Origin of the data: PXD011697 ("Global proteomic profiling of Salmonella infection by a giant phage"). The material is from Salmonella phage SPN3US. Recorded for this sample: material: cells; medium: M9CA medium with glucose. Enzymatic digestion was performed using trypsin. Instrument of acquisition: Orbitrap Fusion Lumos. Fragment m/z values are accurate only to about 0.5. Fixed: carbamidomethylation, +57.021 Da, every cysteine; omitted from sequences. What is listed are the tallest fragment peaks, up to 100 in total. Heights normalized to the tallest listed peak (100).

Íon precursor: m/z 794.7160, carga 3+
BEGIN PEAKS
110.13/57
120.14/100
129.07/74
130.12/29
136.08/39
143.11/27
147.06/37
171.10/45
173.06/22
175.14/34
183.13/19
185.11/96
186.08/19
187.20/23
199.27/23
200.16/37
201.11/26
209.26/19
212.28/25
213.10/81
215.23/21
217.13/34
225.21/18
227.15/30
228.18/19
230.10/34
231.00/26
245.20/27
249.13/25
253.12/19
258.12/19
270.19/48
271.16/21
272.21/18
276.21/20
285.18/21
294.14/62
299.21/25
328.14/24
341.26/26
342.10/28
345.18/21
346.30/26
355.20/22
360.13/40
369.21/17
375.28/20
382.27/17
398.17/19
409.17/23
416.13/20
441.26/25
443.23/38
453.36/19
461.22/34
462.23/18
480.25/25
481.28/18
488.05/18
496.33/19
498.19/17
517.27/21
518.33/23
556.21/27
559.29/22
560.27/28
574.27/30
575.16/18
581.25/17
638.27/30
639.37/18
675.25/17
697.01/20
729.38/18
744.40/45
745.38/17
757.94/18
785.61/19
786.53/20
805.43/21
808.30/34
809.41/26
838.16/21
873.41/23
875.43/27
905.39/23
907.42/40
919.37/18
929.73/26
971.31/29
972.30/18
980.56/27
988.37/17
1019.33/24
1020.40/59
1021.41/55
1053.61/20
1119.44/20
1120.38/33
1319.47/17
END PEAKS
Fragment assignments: y1 +K (147.06), y2 +M(ox) (294.14), y3 +D (409.17), y4 +A (480.25), y5 +T (581.25), y6 +G (638.27), y8 +GL (808.30), y9 +Y (971.31), y16^2 (905.39), b2 +DP (213.10), b3 +F (360.13), b4 +T (461.22), b5 +L (574.27), b15^2 (873.41), y1-H2O (129.07), b3-H2O (342.10), a2 (185.11), b4-H2O or y12^3 (443.23), b6 or y18^3 (675.25), imm(H) (110.13), imm(F) (120.14), imm(Y) (136.08), y9 iso1 (972.30)
ID: DPFTLTEHDNKLYGLGTADM(ox)K
Estimated confidence: confident, 99%
Precursor neutral mass: 2381.126 Da